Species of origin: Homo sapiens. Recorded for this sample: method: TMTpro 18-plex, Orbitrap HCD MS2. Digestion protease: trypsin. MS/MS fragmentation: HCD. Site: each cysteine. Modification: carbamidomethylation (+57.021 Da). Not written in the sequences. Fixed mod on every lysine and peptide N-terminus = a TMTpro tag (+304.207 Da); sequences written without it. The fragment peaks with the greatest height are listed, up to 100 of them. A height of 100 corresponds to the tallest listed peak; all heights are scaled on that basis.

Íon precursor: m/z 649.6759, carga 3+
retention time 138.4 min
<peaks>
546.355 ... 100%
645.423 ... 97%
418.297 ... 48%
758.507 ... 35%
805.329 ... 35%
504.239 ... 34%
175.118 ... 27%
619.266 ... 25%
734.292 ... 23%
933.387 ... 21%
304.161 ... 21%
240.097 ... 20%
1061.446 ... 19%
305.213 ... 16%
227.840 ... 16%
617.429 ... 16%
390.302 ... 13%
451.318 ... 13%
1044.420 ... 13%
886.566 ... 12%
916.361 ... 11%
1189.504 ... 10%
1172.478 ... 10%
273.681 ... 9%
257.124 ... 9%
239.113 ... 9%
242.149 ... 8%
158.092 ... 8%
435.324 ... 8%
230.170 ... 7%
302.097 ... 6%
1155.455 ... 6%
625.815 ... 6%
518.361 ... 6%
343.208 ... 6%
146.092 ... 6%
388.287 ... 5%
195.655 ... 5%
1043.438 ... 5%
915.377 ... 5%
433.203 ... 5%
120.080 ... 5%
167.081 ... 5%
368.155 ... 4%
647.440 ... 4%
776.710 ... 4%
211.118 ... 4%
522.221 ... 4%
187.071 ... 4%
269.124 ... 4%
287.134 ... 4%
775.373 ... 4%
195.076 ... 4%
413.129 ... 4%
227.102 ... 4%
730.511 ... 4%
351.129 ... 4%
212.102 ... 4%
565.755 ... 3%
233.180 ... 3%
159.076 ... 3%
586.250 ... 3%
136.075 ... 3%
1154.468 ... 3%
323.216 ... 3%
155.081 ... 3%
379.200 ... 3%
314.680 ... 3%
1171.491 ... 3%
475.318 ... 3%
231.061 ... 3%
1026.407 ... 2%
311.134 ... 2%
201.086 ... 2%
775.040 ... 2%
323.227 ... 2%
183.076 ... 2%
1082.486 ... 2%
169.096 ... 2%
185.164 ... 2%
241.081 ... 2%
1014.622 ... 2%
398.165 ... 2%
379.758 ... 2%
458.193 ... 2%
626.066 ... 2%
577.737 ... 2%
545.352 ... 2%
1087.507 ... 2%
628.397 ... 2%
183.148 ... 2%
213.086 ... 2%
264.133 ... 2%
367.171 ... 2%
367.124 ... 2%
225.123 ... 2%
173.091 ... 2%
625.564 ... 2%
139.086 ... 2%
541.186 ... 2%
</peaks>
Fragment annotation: {"b2": 546.36, "b3": 645.42, "b1": 418.30, "b4": 758.51, "y7": 805.33, "y4": 504.24, "y1": 175.12, "y5": 619.27, "y6": 734.29, "y8": 933.39, "y2": 304.16, "y9": 1061.45, "whole tag": 305.21, "a3": 617.43, "a1": 390.30, "y9-NH3": 1044.42, "b5": 886.57, "y8-NH3": 916.36, "y10": 1189.50, "y10-NH3": 1172.48, "internal QQ": 257.12, "internal LQ": 242.15, "y1-NH3": 158.09, "internal ADD": 302.10, "a2": 518.36, "y9-H2O": 1043.44, "y8-H2O": 915.38, "y3": 433.20, "y9-H2O 2+": 522.22, "internal AD": 187.07, "y2-NH3": 287.13, "a4": 730.51, "internal AD-CO": 159.08, "y10-H2O 2+": 586.25, "y10-H2O": 1171.49, "internal DD": 231.06, "internal AE": 201.09, "internal AE-H2O": 183.08, "b6": 1014.62, "y8-H2O 2+": 458.19, "b3-NH3": 628.40, "internal AE-CO": 173.09}
Best candidate: IQVLQQQADDAEER - 99%
Chemical formula: C75[13C]7H136N22[15N]2O30 | Monoisotopic mass: 1946.0030 Da | Intensity explained: 74% | Bond coverage: 13 of 13 | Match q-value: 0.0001 | Measured neutral mass: 1946.006 Da | Order taken from the database: none